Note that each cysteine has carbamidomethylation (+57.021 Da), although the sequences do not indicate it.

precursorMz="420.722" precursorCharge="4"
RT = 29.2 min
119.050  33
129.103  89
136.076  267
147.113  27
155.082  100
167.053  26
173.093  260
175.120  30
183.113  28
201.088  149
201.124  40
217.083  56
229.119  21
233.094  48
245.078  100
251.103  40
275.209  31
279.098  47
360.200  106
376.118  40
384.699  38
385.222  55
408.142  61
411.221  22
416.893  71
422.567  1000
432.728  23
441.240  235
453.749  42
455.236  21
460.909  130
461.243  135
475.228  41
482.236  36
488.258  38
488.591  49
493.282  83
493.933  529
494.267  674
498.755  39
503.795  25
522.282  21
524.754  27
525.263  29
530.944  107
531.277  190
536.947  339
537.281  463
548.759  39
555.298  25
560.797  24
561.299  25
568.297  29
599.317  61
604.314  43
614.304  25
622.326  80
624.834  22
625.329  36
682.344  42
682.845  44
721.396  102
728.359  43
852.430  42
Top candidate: AEVDLRDLHRDQGR
Confidence: confident, 99%
Other candidates: n/a
Organism: Homo sapiens | Residues whose order the peaks leave open: L5-R6, H9-R10, Q12-G13
Identified fragments: y1 +R (175.120), y3 +QG (360.200), y4 +D (475.228), y6++ +HR (384.699), y7++ +L (441.240), y8++ +D (498.755), y10+++ +LR (422.567), y11+++ +D (460.909), y12+++ +V (493.933), y13+++ +E (536.947), b2 +AE (201.088), y5-NH3 (614.304), y7-NH3++ (432.728), y9-NH3++ (568.297), y10-NH3++ (624.834), y11-NH3++ (682.344), a2 (173.093), EV-CO internal (201.124), EV internal (229.119), DLR internal (385.222), RDLH internal (522.282), y11+++ M+1 (461.243), y12+++ M+1 (494.267), y13+++ M+1 (537.281), y11-NH3++ M+1 (682.845)

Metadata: The sample is from Homo sapiens. Proteins were digested with trypsin. Peptides were fragmented with HCD.